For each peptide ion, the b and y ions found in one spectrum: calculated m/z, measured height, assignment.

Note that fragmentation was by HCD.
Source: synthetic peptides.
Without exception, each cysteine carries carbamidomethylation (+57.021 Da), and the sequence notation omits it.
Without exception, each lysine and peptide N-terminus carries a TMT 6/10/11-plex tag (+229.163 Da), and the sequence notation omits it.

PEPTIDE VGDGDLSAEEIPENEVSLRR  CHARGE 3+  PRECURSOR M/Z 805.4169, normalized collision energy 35
175.119	43 <y1>
266.172	5 <y4²⁺>
315.706	13 <y5²⁺>
329.239	22 <b1>
331.220	3 <y2>
380.227	5 <y6²⁺>
386.260	6 <b2>
437.249	27 <y7²⁺>
501.287	49 <b3>
501.770	2 <y8²⁺>
531.336	5 <y4>
550.296	71 <y9²⁺>
558.308	8 <b4>
606.838	28 <y10²⁺>
630.405	7 <y5>
671.360	9 <y11²⁺>
673.335	100 <b5>
735.881	3 <y12²⁺>
759.447	4 <y6>
771.400	2 <y13²⁺>
786.419	49 <b6>
814.916	6 <y14²⁺>
871.458	32 <y15²⁺>
873.452	50 <b7>
944.489	57 <b8>
957.482	28 <y17²⁺>
1002.533	5 <y8>
1043.506	12 <y19²⁺>
1073.531	50 <b9>
1099.585	62 <y9>
1120.566	13 <b19²⁺>
1202.574	81 <b10>
1212.670	5 <y10>
1315.658	18 <b11>
1341.712	3 <y11>

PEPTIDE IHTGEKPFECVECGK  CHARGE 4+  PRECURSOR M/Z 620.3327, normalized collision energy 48
188.642	1 <y1²⁺>
217.152	3 <y2²⁺>
240.660	23 <b2²⁺>
291.184	13 <b3²⁺>
297.168	4 <y3²⁺>
319.695	13 <b4²⁺>
343.254	74 <b1>
375.566	36 <b6³⁺>
376.276	39 <y1>
384.216	19 <b5²⁺>
407.917	8 <b7³⁺>
433.297	100 <y2>
456.940	3 <b8³⁺>
480.313	48 <b2>
499.954	2 <b9³⁺>
562.845	56 <b6²⁺>
581.361	7 <b3>
593.328	64 <y3>
611.371	3 <b7²⁺>
638.382	7 <b4>
684.906	5 <b8²⁺>
722.370	29 <y4>
749.427	10 <b9²⁺>
767.425	17 <b5>
821.439	4 <y5>

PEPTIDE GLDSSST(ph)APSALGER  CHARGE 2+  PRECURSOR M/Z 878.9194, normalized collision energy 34
175.119	42 <y1>
287.192	18 <b1>
304.162	4 <y2>
361.183	12 <y3>
400.276	18 <b2>
474.267	8 <y4>
515.303	100 <b3>
545.304	5 <y5>
602.335	11 <b4>
632.336	4 <y6>
689.367	21 <b5>
729.389	50 <y7>
776.399	10 <b6>
800.426	69 <y8>
1028.450	2 <b8>
1242.536	5 <y12>

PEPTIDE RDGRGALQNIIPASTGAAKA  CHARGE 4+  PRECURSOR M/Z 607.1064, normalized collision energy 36
251.153	1 <b2²⁺>
361.879	8 <b8³⁺>
374.232	1 <y6²⁺>
386.271	6 <b1>
399.893	59 <b9³⁺>
437.588	43 <b10³⁺>
447.313	58 <y2>
475.283	18 <b11³⁺>
478.285	2 <b7²⁺>
501.298	8 <b2>
501.793	8 <y9²⁺>
507.633	5 <b12³⁺>
518.350	58 <y3>
531.312	6 <b13³⁺>
542.315	9 <b8²⁺>
560.323	2 <b14³⁺>
589.387	24 <y4>
599.336	100 <b9²⁺>
642.376	37 <y18³⁺>
646.409	41 <y5>
655.878	72 <b10²⁺>
712.420	63 <b11²⁺>
747.456	9 <y6>
760.947	4 <b12²⁺>
796.465	15 <b13²⁺>
834.488	9 <y7>
839.981	4 <b14²⁺>
905.525	5 <y8>
919.016	5 <b16²⁺>
954.534	1 <b17²⁺>
1002.578	14 <y9>

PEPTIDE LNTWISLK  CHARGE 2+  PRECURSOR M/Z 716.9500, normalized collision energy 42
343.254	68 <b1>
376.276	88 <y1>
457.297	55 <b2>
489.360	35 <y2>
558.345	65 <b3>
576.392	100 <y3>
689.476	38 <y4>
744.424	58 <b4>
857.508	26 <b5>
875.555	17 <y5>
944.540	22 <b6>
976.603	8 <y6>
1057.624	6 <b7>
1090.646	10 <y7>

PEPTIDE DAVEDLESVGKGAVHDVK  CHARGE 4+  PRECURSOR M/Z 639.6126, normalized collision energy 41
345.197	12 <b1>
364.219	30 <y4²⁺>
376.276	36 <y1>
413.753	1 <y5²⁺>
416.234	22 <b2>
456.950	3 <y9³⁺>
475.344	57 <y2>
489.973	1 <y10³⁺>
515.303	33 <b3>
518.984	4 <y11³⁺>
561.998	2 <y12³⁺>
590.371	51 <y3>
599.693	2 <y13³⁺>
644.345	18 <b4>
656.411	3 <y8²⁺>
684.922	24 <y9²⁺>
694.369	3 <b16³⁺>
727.430	23 <y4>
734.456	8 <y10²⁺>
759.372	100 <b5>
777.972	18 <y11²⁺>
801.443	5 <b11²⁺>
826.498	4 <y5>
829.954	13 <b12²⁺>
842.493	8 <y12²⁺>
865.472	22 <b13²⁺>
872.456	17 <b6>
897.536	2 <y6>
915.006	7 <b14²⁺>
954.557	5 <y7>
1001.499	8 <b7>
1021.070	1 <y15²⁺>
1041.049	1 <b16²⁺>
1088.531	4 <b8>

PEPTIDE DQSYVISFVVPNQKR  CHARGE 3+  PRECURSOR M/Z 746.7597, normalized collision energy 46
175.119	31 <y1>
330.721	2 <y3²⁺>
345.197	44 <b1>
436.269	10 <y5²⁺>
473.256	31 <b2>
485.803	5 <y6²⁺>
532.377	3 <y2>
535.338	2 <y7²⁺>
560.288	81 <b3>
660.435	2 <y3>
723.351	100 <b4>
758.464	4 <y11²⁺>
774.478	2 <y4>
822.419	72 <b5>
871.531	33 <y5>
935.504	15 <b6>
970.600	9 <y6>
1022.536	9 <b7>
1069.668	5 <y7>
1216.736	2 <y8>
1303.768	5 <y9>

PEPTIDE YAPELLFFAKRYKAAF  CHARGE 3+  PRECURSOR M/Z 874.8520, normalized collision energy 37
393.234	100 <b1>
464.271	96 <b2>
665.418	8 <y4>
671.424	6 <y7²⁺>
690.366	24 <b4>
706.943	5 <y8²⁺>
780.477	10 <y9²⁺>
803.450	19 <b5>
819.987	5 <b10²⁺>
828.482	14 <y5>
854.011	10 <y10²⁺>
898.037	7 <b11²⁺>
910.553	5 <y11²⁺>
916.534	10 <b6>
967.095	20 <y12²⁺>
979.569	4 <b12²⁺>
1063.603	5 <b7>
1080.143	82 <y14²⁺>
1115.661	51 <y15²⁺>
1210.671	7 <b8>
1341.841	4 <y7>
1412.878	6 <y8>
1559.946	4 <y9>

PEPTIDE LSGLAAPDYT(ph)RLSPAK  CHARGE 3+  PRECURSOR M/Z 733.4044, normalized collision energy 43
272.686	8 <y3²⁺>
343.254	100 <b1>
376.276	83 <y1>
430.286	32 <b2>
447.313	21 <y2>
450.795	14 <y6²⁺>
487.308	54 <b3>
544.366	72 <y3>
600.392	69 <b4>
622.834	5 <y8²⁺>
631.398	42 <y4>
671.429	93 <b5>
742.466	64 <b6>
744.482	21 <y5>
954.546	27 <b8>

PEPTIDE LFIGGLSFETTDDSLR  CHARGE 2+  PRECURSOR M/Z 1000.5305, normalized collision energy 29
175.119	34 <y1>
288.203	4 <y2>
343.254	95 <b1>
375.235	100 <y3>
490.262	70 <y4>
490.323	79 <b2>
603.407	98 <b3>
605.289	3 <y5>
660.428	29 <b4>
706.337	4 <y6>
717.450	20 <b5>
807.384	33 <y7>
830.534	33 <b6>
917.566	20 <b7>
936.427	11 <y8>
1064.634	13 <b8>
1083.495	12 <y9>
1170.527	32 <y10>
1193.677	28 <b9>
1283.611	10 <y11>
1294.724	8 <b10>
1340.633	19 <y12>
1397.654	87 <y13>
1510.799	61 <b12>
1625.826	42 <b13>
1657.807	47 <y15>
1712.858	4 <b14>
1825.942	5 <b15>

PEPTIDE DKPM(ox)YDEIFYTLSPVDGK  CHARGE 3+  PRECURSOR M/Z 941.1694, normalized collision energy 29
345.197	11 <b1>
351.731	3 <b2²⁺>
372.726	15 <y5²⁺>
376.276	6 <y1>
416.242	9 <y6²⁺>
433.297	46 <y2>
473.775	1 <b4²⁺>
523.308	2 <y8²⁺>
548.324	23 <y3>
555.307	1 <b5²⁺>
612.820	21 <b6²⁺>
647.393	10 <y4>
677.342	39 <b7²⁺>
733.884	50 <b8²⁺>
744.445	100 <y5>
807.418	60 <b9²⁺>
831.477	63 <y6>
856.951	13 <y13²⁺>
888.950	32 <b10²⁺>
939.473	30 <b11²⁺>
944.561	24 <y7>
946.543	2 <b4>
996.015	9 <b12²⁺>
1039.531	17 <b13²⁺>
1045.609	24 <y8>
1208.672	16 <y9>
1224.633	3 <b6>
1239.156	2 <y17²⁺>
1353.676	3 <b7>
1355.741	12 <y10>
1466.760	6 <b8>
1468.825	3 <y11>
1597.867	2 <y12>
1613.829	3 <b9>
1712.894	1 <y13>
1776.892	2 <b10>
1991.024	1 <b12>